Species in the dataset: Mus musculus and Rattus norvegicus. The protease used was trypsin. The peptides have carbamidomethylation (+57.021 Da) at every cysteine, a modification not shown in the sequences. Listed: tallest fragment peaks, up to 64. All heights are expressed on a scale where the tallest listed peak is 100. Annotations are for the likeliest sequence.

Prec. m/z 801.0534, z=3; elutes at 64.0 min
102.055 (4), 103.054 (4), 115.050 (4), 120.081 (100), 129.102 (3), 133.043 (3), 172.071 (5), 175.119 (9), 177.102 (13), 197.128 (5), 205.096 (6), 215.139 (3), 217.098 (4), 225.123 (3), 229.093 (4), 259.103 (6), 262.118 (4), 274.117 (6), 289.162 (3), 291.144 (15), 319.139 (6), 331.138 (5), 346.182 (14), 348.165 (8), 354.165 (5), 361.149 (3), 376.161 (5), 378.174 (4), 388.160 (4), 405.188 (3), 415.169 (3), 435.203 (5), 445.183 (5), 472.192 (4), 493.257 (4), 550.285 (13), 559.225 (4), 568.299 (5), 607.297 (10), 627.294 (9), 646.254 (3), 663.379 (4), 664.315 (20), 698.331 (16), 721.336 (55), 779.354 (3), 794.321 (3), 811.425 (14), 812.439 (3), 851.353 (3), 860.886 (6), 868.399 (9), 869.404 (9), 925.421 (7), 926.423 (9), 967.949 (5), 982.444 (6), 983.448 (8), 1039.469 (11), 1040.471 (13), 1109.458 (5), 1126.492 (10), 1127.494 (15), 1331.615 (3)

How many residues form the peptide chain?
20 residues long.

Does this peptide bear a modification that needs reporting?
Yes, record cyclisation to pyroglutamate on the N-terminus.

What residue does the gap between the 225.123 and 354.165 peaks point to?
Gap 129.042: glutamate (E), residue mass 129.043.

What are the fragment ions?
y1 175.12, y5 627.29, y6 698.33, y7 811.43, y13²⁺ 779.35, y14²⁺ 860.89, y16²⁺ 967.95, b2 225.12, b3 354.17, b5 568.30, b11 1331.62, b5-H2O 550.29, a2 197.13, immonium E 102.06, immonium C(cam) 133.04, y7 isotope 812.44

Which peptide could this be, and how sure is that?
{"[-17.0265]-QIEITIYKDDECVLANNSHR": "99%"}
Probable co-eluting peptide: GGGFGGGSSFGGGSGFSGGGFGGGGFGGGR, charge 3, m/z 800.34; its peaks: b2 115.05, b3 172.07, y3 289.16, b4 319.14, y4 346.18, b5 376.16, y5 493.26, y7 607.30, y8 664.32, y9 721.34, y10 868.40, y11 925.42, y12 982.44, y13 1039.47, y14 1126.49